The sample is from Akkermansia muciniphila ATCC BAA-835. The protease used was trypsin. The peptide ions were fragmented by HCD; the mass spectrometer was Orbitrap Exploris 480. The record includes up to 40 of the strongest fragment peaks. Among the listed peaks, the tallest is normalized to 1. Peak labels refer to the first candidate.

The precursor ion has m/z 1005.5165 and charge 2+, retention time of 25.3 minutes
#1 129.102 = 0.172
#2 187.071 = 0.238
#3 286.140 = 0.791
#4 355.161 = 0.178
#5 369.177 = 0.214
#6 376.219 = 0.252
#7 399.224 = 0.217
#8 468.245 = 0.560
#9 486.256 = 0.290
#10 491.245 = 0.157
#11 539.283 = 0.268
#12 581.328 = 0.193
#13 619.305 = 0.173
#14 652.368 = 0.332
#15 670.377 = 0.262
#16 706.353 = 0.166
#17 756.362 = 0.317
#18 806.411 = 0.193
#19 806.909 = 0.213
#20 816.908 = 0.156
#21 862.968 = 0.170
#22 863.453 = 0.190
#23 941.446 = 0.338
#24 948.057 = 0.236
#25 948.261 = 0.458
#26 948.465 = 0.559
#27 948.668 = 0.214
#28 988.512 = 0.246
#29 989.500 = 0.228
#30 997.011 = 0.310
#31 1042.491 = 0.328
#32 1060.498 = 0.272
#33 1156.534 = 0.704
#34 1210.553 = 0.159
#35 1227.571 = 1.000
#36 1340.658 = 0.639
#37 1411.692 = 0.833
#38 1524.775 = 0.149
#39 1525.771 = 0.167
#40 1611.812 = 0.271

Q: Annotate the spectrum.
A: 376.219 = y4+, 491.245 = y5+, 619.305 = y6+, 756.362 = y7+, 941.446 = y9+, 1042.491 = y10+, 1156.534 = y11+, 1227.571 = y12+, 1340.658 = y13+, 1411.692 = y14+, 706.353 = y14++, 1524.775 = y15+, 1611.812 = y16+, 806.411 = y16++, 187.071 = b2+, 286.140 = b3+, 399.224 = b4+, 486.256 = b5+, 670.377 = b7+, 129.102 = y1-H2O+, 1210.553 = y12-NH3+, 468.245 = b5-H2O+, 581.328 = b6-H2O+, 652.368 = b7-H2O+, 997.011 = parent-NH3++, 806.909 = y16++ isotope, 1525.771 = y15+ isotope

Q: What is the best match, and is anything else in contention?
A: GEVISIALANTGQHQDTGAK, high, 99%

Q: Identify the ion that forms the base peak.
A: The ion at m/z 1227.571 is y12+, corresponding to the last 12 residues (ANTGQHQDTGAK), charge 1+.